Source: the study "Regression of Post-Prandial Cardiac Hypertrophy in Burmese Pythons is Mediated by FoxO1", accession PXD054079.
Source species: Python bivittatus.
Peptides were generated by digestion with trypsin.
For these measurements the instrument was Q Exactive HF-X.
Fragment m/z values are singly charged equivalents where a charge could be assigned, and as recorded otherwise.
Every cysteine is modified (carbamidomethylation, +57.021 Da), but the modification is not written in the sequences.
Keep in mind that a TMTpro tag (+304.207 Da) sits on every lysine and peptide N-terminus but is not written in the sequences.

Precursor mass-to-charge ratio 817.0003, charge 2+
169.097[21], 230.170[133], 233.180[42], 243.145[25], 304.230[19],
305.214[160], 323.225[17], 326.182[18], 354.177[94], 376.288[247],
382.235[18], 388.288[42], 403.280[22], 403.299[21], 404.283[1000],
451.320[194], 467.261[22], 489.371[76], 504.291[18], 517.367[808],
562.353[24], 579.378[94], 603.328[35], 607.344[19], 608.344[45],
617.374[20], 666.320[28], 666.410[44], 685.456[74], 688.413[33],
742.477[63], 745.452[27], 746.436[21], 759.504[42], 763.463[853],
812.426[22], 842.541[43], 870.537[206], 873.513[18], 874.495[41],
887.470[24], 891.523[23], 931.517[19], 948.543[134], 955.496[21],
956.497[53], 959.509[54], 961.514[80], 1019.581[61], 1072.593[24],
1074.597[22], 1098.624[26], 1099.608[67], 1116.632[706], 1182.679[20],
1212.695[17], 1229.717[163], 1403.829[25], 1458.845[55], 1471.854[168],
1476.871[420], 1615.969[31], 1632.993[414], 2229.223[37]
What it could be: {"VIPAGQPSQK": "very high, 99%"}
Mass error: +0.3 ppm
Intensity explained: 78%
Bonds covered: 9 of 9
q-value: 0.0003
Protein: Tensin-1 isoform X1 (TNS1, A0A9F5IFA6)
Residues: 261-270
Fragment matches:
169.097[21] [internal PA], 230.170[133] [?], 233.180[42] [?], 243.145[25] [?], 304.230[19] [?],
305.214[160] [intact tag], 323.225[17] [?], 326.182[18] [?], 354.177[94] [internal PAGQ], 376.288[247] [a1+],
382.235[18] [?], 388.288[42] [?], 403.280[22] [?], 403.299[21] [?], 404.283[1000] [b1+],
451.320[194] [y1+], 467.261[22] [?], 489.371[76] [a2+], 504.291[18] [?], 517.367[808] [b2+],
562.353[24] [y2-NH3+], 579.378[94] [y2+], 603.328[35] [?], 607.344[19] [?], 608.344[45] [?],
617.374[20] [?], 666.320[28] [?], 666.410[44] [y3+], 685.456[74] [b4+], 688.413[33] [?],
742.477[63] [b5+], 745.452[27] [y4-H2O+], 746.436[21] [y4-NH3+], 759.504[42] [?], 763.463[853] [y4+],
812.426[22] [?], 842.541[43] [a6+], 870.537[206] [b6+], 873.513[18] [y5-H2O+], 874.495[41] [y5-NH3+],
887.470[24] [?], 891.523[23] [y5+], 931.517[19] [y6-NH3+], 948.543[134] [y6+], 955.496[21] [?],
956.497[53] [?], 959.509[54] [?], 961.514[80] [?], 1019.581[61] [y7+], 1072.593[24] [?],
1074.597[22] [?], 1098.624[26] [y8-H2O+], 1099.608[67] [y8-NH3+], 1116.632[706] [y8+], 1182.679[20] [b9+],
1212.695[17] [y9-NH3+], 1229.717[163] [y9+], 1403.829[25] [?], 1458.845[55] [?], 1471.854[168] [?],
1476.871[420] [?], 1615.969[31] [?], 1632.993[414] [precursor+], 2229.223[37] [?]